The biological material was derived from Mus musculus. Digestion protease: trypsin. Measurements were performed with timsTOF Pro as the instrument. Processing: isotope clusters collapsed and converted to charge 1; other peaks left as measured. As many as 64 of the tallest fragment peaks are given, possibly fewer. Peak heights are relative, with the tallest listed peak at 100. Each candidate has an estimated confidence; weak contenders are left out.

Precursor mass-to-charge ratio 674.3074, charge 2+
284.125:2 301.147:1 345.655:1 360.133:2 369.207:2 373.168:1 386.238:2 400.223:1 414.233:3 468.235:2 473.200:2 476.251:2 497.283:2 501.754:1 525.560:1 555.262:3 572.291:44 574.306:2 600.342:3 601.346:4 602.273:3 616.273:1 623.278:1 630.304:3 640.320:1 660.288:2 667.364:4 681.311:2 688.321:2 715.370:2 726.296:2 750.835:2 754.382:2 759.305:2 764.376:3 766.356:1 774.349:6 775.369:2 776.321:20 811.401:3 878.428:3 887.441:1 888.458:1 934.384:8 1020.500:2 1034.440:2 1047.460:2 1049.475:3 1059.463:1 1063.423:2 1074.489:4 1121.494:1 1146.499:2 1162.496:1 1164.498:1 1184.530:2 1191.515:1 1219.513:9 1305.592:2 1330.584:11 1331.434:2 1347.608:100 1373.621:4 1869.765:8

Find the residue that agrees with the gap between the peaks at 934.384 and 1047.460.
The two peaks differ by 113.076; this matches leucine or isoleucine (L/I), residue mass 113.084.

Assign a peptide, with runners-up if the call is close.
KGDIC[+57.0215]SDPWNR (very strong, 99%)

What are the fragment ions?
y4: 572.29
y6: 774.35
y7: 934.38
y8: 1047.46
y9: 1162.50
y10: 1219.51
b3: 301.15
b4: 414.23
b7: 776.32
b9: 1059.46
y4-NH3: 555.26
b3-NH3: 284.13
b7-NH3: 759.31
a4: 386.24
precursor: 1347.61

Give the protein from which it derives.
Sperm-associated antigen 11A (Spag11a, Q8K4N2), residues 50 to 60 (shared; other genes: 1).

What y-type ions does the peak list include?
y4, y6, y7, y8, y9 and y10.

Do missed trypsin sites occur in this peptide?
Cleavage was missed after K1, for a total of 1.

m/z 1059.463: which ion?
m/z 1059.463, ion b9, the first 9 residues (KGDICSDPW), charge 1+.